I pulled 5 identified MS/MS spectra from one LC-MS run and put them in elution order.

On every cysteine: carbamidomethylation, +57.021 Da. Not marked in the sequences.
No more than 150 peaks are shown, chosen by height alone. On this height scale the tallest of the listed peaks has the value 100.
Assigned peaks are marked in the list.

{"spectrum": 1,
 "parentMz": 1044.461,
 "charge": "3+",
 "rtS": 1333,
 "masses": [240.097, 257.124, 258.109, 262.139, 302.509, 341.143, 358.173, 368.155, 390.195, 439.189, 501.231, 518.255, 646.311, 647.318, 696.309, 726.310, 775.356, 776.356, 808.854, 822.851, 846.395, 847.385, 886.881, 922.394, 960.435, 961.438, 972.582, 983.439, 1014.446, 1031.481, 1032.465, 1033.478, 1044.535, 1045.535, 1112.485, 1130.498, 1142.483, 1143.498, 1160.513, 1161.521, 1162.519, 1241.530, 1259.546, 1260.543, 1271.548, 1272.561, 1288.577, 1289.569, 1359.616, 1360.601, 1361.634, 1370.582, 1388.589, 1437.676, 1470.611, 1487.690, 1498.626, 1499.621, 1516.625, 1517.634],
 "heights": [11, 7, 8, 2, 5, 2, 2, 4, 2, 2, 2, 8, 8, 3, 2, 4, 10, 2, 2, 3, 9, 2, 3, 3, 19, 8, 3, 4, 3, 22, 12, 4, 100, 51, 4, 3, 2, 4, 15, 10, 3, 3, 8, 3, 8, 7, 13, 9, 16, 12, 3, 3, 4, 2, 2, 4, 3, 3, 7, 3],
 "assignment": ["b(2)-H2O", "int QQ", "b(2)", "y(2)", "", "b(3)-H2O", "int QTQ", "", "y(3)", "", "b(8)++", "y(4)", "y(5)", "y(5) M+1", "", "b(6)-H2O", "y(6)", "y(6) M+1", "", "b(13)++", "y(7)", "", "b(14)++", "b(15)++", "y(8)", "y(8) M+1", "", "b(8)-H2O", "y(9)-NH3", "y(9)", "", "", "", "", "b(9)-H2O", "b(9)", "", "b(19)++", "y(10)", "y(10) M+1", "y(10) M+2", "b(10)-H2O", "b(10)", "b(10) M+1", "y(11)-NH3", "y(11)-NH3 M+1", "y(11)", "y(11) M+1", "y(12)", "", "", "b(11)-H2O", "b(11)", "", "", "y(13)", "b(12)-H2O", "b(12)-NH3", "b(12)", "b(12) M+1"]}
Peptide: EQTQQEKEEEEQQQAQEANAEQQQDK
Certainty: very high
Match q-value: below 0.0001
Observed mass: 3130.361 Da

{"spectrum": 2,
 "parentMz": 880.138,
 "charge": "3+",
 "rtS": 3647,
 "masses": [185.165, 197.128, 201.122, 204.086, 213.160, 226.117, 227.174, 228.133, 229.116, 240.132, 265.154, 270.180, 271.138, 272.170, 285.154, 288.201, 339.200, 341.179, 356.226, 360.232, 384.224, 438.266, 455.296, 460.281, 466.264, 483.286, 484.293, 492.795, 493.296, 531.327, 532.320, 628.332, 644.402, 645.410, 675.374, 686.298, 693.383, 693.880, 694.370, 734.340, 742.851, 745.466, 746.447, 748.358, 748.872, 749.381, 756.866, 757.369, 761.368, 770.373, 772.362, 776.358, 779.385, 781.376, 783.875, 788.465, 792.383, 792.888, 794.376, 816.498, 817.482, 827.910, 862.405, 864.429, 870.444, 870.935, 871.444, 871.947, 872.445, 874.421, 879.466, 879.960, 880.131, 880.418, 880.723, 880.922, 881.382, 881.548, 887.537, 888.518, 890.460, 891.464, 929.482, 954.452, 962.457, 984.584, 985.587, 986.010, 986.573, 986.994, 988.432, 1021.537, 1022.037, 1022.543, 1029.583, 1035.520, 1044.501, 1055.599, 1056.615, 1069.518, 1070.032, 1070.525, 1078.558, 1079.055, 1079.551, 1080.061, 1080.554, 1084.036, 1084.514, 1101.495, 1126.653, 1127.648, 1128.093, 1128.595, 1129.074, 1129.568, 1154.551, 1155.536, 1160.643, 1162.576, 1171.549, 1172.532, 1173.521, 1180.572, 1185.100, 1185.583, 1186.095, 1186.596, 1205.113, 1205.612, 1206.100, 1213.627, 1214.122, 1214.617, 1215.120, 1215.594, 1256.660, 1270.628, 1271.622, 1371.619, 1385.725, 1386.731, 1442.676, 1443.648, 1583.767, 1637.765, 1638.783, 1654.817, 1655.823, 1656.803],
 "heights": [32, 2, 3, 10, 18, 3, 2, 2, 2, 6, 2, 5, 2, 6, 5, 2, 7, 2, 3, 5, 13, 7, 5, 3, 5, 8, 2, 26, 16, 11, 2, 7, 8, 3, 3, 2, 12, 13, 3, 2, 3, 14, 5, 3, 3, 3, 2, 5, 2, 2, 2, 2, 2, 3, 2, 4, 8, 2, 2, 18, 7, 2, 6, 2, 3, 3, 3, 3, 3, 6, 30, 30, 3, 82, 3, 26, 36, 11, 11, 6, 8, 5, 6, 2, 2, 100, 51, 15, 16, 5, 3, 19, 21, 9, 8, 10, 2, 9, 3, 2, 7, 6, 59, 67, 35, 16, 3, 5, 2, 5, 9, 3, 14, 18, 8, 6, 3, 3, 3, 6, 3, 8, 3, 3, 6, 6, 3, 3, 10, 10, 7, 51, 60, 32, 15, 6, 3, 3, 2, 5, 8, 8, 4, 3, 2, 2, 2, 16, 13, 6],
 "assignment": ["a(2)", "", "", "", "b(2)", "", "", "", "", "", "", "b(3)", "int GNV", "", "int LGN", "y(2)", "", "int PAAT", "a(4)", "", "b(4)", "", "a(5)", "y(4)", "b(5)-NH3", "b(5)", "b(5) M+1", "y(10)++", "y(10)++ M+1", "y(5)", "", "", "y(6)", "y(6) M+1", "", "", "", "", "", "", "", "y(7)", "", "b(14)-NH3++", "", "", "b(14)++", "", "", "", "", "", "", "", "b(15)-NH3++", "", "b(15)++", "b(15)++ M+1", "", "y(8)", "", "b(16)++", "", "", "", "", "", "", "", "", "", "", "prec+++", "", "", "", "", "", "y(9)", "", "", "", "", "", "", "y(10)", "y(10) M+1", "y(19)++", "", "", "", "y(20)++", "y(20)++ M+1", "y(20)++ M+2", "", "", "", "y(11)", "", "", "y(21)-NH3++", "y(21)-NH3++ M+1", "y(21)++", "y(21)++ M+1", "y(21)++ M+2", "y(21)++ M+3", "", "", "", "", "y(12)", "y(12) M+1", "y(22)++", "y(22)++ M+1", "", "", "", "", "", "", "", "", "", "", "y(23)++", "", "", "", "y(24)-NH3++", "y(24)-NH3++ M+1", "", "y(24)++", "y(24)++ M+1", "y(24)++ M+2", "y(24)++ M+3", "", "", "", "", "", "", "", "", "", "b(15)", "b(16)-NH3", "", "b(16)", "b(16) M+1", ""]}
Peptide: VLGNVNANNTRTEEAAPAATLATALR
Certainty: very high
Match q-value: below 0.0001
From protein: Replication protein A subunit (A0A7M7PZZ0)
Observed mass: 2637.392 Da

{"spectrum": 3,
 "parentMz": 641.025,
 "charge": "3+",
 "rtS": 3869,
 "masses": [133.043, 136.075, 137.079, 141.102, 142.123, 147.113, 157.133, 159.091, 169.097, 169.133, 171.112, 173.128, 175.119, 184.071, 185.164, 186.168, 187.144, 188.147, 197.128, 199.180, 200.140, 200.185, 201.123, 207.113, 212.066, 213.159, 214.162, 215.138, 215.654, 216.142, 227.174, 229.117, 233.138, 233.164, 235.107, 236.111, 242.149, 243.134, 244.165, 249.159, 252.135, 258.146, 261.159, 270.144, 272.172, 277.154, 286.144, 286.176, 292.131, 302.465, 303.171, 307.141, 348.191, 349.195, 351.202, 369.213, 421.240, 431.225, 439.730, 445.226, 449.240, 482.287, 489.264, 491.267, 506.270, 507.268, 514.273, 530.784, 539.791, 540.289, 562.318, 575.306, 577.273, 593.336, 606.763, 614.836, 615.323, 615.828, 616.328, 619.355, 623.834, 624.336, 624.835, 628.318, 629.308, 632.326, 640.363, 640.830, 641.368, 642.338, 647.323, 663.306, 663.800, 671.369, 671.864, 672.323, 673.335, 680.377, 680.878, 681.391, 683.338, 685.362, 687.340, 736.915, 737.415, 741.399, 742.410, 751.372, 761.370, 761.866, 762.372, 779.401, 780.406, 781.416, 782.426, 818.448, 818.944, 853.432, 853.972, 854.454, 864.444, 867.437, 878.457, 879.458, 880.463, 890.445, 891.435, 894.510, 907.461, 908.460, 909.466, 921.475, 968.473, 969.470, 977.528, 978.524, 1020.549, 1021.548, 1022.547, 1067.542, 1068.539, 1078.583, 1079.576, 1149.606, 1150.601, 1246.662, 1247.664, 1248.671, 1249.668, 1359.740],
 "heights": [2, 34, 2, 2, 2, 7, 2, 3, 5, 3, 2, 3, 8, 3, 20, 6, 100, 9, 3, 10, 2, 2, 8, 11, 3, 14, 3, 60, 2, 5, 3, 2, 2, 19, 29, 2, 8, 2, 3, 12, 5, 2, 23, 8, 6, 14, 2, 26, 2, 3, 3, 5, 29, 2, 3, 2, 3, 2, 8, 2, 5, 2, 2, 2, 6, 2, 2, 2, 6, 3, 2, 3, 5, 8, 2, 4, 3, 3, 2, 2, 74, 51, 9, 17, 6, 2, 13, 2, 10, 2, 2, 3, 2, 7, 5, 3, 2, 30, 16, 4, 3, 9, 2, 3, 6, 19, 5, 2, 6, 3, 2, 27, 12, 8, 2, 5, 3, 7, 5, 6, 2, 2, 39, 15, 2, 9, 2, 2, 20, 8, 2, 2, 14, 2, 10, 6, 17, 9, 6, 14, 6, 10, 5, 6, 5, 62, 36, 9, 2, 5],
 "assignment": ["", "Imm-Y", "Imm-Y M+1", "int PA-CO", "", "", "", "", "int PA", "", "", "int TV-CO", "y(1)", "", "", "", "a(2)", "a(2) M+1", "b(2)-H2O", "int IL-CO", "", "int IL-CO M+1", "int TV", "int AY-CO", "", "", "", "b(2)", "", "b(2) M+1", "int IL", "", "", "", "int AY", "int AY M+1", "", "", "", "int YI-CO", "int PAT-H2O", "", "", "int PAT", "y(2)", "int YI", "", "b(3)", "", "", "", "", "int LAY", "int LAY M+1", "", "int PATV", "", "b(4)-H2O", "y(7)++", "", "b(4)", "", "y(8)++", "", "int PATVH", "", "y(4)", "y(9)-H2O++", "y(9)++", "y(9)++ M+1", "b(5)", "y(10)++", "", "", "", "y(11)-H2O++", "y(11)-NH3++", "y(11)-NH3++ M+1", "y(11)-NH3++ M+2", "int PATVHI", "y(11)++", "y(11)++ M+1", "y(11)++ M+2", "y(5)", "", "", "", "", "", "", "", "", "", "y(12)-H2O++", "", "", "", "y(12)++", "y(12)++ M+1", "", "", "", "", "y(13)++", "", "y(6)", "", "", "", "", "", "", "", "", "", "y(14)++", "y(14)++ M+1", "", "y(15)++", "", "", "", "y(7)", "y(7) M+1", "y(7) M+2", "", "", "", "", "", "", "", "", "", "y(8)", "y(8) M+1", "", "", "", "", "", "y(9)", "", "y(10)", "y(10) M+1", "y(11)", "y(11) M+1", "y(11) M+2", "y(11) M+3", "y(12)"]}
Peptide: TLAYILPATVHINNQPR
Certainty: very high
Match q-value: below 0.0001
From protein: RNA helicase (100121811, A0A7M7GAH5)
Observed mass: 1920.053 Da

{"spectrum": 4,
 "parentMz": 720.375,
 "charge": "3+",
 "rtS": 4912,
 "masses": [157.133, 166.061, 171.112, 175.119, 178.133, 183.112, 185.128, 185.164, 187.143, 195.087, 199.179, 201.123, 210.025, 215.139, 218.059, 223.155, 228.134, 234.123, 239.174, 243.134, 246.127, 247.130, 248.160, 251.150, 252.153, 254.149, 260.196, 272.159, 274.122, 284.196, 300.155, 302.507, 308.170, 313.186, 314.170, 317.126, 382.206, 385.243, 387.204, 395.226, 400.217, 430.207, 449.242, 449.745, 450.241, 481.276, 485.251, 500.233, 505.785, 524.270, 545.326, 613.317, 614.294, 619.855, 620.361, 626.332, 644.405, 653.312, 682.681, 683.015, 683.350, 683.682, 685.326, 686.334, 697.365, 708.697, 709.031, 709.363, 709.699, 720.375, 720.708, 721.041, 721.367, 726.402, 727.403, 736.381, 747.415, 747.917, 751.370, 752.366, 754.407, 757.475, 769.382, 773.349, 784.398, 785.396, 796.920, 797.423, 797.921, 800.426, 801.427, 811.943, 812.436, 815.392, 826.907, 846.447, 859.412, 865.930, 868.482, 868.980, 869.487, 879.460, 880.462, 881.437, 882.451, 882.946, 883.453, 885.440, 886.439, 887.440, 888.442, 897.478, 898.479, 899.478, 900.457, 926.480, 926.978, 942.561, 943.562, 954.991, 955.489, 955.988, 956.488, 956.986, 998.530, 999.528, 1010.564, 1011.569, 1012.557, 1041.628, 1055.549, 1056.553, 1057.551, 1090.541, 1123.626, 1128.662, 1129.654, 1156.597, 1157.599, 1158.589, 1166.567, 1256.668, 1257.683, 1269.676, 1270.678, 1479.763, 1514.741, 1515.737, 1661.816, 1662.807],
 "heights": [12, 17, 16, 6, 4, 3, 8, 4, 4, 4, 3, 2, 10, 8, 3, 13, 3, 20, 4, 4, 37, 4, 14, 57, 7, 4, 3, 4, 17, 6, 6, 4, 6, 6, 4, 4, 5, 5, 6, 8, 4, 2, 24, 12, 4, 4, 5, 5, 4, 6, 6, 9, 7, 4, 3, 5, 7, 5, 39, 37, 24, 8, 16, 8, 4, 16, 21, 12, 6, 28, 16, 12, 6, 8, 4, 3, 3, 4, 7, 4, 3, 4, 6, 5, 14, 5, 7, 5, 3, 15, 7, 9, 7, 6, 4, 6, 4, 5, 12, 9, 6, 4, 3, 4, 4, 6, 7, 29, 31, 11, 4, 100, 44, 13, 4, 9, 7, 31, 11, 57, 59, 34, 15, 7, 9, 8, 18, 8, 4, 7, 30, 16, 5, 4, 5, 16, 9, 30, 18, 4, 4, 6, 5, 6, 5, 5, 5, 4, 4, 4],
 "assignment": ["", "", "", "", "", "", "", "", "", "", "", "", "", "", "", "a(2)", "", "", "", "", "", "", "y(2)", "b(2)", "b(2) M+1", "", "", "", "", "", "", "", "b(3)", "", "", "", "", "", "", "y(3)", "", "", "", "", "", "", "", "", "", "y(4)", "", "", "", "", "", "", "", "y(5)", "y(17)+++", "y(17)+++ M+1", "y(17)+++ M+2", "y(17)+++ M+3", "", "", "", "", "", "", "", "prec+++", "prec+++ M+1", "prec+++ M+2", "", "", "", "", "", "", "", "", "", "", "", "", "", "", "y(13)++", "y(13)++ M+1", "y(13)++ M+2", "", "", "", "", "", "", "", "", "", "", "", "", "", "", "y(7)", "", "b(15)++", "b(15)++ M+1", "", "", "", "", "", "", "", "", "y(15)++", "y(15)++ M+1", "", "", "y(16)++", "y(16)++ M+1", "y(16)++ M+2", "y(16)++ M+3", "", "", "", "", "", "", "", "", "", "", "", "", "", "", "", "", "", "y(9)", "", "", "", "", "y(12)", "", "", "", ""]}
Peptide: LHGCVLTLVERLDEEFTK
Certainty: very high
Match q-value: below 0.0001
From protein: Eukaryotic translation initiation factor 3 subunit C (A0A7M7QF20)
Observed mass: 2158.103 Da
Apparently also in the isolation window: ALQSVGQIVGEVLK (2+, m/z 720.93): 185.128 b(2), 260.196 y(2), 313.186 b(3), 400.217 b(4), 545.326 y(5), 757.475 y(7), 942.561 y(9), 1041.628 y(10), 1128.662 y(11)

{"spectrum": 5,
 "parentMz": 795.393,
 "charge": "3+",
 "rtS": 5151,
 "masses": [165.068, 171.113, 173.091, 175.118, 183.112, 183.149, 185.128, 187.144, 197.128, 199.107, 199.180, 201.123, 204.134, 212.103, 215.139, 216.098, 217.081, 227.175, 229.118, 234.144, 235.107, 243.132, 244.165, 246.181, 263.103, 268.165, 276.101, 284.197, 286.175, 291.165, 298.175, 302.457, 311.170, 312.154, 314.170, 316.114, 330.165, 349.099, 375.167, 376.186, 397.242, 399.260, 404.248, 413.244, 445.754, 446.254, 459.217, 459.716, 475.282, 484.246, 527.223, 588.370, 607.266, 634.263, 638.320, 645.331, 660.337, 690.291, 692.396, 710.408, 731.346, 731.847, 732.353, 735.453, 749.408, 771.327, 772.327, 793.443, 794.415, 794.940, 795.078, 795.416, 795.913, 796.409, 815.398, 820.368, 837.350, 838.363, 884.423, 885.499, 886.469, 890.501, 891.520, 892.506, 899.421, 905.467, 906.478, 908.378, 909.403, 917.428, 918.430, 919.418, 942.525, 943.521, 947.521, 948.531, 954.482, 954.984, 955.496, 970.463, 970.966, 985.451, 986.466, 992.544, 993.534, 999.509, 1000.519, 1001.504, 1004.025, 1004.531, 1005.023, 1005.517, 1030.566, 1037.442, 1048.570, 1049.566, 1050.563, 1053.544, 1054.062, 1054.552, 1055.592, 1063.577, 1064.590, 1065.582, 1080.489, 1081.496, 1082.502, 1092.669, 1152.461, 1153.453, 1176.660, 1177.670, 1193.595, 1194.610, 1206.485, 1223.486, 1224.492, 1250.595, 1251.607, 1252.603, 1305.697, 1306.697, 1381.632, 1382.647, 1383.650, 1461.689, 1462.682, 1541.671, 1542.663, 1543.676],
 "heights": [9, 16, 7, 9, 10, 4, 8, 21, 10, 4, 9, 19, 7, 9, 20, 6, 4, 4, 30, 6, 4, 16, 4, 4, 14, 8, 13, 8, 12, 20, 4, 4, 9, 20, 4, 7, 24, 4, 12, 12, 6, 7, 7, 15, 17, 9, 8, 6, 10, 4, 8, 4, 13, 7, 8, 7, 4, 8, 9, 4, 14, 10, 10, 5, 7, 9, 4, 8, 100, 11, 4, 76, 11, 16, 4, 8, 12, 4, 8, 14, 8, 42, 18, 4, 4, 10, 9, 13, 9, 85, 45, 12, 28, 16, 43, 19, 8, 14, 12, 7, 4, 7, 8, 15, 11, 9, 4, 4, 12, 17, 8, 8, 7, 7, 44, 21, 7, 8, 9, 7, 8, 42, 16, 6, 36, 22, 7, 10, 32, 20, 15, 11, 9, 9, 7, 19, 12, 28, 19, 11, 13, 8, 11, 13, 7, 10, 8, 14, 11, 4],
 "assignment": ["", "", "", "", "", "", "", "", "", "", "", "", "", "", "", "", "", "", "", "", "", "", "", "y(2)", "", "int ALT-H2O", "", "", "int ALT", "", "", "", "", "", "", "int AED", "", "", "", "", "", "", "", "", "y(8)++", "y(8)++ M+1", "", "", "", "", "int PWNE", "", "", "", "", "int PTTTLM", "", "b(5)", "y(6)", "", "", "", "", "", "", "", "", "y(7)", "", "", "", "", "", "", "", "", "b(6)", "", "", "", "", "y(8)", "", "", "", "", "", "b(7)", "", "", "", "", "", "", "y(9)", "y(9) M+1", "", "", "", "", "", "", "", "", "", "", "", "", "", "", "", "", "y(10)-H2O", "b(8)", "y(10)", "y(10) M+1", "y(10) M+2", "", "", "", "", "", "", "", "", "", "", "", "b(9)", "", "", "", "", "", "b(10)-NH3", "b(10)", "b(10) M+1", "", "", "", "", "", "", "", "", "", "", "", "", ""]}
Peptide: YPWNEFAEDALTGPTTTLMVK
Certainty: high
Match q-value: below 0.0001
From protein: Beta-ureidopropionase (100113520, A0A7M7G525)
Observed mass: 2383.157 Da
Apparently also in the isolation window: VAIEIAEQFLAISGK (2+, m/z 794.95): 171.113 b(2), 204.134 y(2), 284.197 b(3), 291.165 y(3), 404.248 y(4), 588.370 y(6), 992.544 y(9), 1063.577 y(10), 1176.660 y(11), 1305.697 y(12)

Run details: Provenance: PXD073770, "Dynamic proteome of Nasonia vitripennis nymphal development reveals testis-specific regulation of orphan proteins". The sample comes from Nasonia vitripennis. Peptides were generated by digestion with trypsin. Data acquired on Q Exactive HF.